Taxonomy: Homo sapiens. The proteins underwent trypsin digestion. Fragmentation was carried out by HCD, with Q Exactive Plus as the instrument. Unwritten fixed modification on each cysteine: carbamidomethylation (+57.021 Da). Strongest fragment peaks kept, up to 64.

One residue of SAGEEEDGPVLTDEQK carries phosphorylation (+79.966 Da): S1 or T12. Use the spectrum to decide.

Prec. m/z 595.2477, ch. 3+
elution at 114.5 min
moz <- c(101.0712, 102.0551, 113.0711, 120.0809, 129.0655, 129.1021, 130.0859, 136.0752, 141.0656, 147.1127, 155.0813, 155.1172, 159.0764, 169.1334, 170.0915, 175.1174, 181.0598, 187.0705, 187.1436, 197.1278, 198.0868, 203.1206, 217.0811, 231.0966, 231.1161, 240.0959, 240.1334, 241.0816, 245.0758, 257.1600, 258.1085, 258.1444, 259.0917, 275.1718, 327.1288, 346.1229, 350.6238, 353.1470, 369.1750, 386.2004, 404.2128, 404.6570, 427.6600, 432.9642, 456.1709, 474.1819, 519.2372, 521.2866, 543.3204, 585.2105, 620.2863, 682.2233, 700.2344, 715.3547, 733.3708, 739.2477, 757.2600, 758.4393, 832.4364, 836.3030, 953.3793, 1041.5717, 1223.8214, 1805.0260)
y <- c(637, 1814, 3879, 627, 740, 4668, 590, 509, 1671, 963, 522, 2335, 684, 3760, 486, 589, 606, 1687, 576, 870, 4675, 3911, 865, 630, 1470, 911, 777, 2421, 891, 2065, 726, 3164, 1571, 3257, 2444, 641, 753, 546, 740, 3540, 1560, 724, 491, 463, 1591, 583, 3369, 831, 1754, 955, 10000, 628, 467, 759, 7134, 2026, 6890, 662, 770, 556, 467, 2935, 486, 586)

Supporting ion data: y5 at 620.2863, y6 at 733.3708 and y7 at 832.4364. Fit: S1, not T12. S1 is the site: S[Phospho]AGEEEDGPVLTDEQK.

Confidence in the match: 99%
Peaks accounted for:
620.2863: y5
733.3708: y6
757.2600: b8-H3PO4
198.0868: b3-H3PO4
129.1021: y1-H2O
169.1334: internal PV-CO
386.2004: y3-H2O
519.2372: y4
275.1718: y2
258.1444: y2-NH3
327.1288: b4-H3PO4
241.0816: internal EE-H2O
257.1600: y2-H2O
102.0551: immonium E
187.0705: internal GE
141.0656: b2-H3PO4
456.1709: b5-H3PO4
259.0917: internal EE
404.2128: y3
147.1127: y1
585.2105: b6-H3PO4
240.0959: internal EQ-H2O
245.0758: internal ED
197.1278: internal PV
217.0811: internal TD
832.4364: y7
715.3547: y6-H2O
129.0655: internal AG
369.1750: internal DGPV
258.1085: internal EQ
159.0764: internal GE-CO
346.1229: internal TDE
101.0712: immonium Q
231.0966: internal EE-CO
130.0859: y1-NH3
474.1819: internal TDEQ
155.0813: internal GP
953.3793: b10-H3PO4
700.2344: b7-H3PO4